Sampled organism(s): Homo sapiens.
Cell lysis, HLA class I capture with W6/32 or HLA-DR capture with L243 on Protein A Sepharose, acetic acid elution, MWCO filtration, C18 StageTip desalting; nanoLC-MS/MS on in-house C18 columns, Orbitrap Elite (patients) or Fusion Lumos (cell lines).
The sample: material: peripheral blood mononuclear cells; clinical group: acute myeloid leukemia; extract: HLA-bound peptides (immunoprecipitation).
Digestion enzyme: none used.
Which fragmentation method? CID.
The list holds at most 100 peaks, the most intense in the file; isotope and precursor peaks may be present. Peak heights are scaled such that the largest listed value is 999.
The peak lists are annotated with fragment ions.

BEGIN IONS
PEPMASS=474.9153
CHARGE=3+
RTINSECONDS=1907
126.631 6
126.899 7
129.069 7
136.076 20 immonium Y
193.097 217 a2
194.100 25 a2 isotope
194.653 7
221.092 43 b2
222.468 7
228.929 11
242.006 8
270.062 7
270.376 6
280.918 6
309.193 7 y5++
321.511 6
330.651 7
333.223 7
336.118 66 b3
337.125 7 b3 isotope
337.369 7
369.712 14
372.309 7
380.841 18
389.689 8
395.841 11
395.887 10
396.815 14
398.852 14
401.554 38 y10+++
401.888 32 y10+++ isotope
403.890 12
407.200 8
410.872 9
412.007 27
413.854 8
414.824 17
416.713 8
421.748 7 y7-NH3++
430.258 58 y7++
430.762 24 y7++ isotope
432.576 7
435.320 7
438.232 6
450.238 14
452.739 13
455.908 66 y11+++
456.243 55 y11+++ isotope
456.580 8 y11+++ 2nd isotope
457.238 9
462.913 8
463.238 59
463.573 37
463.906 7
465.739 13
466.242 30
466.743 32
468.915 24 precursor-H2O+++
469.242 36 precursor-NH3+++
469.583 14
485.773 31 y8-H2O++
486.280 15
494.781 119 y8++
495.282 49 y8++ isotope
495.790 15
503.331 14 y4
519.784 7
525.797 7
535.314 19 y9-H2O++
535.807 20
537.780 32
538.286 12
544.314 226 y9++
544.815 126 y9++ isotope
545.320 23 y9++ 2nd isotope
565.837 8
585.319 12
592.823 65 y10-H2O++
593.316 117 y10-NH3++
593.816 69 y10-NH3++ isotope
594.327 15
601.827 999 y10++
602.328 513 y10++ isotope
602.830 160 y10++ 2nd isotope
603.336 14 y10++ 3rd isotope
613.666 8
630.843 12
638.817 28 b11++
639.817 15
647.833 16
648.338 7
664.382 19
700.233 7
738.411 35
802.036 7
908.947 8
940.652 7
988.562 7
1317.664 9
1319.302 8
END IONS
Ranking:
1. GYDVEKNNSRIK: 0.99
Molecular formula: C60H99N19O21 | Calculated mass: 1421.7263 Da | Bonds covered: 8 of 11 | Measured neutral mass: 1421.724 Da | Order taken from the database: K6-N7, S9-I11